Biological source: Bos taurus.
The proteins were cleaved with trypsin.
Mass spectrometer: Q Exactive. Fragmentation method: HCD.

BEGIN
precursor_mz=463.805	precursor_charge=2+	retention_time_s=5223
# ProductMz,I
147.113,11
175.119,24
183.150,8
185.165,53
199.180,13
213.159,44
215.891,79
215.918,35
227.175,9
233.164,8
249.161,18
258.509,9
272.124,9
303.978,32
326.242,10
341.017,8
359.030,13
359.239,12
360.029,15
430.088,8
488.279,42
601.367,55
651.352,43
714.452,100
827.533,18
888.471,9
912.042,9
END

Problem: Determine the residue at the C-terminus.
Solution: R, that is, arginine.

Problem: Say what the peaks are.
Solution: 175.119 is y1, 185.165 is a2, 199.180 is LL-CO internal, 213.159 is b2, 227.175 is LL internal, 326.242 is b3, 359.239 is y3, 488.279 is y4, 601.367 is y5, 714.452 is y6, 827.533 is y7

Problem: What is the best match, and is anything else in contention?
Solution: VLLLEALR (secure, 99%)

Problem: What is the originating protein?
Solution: GH3 domain containing (GHDC, F1MRP0), residues 183 to 190 (not unique: other genes encoding it, 1).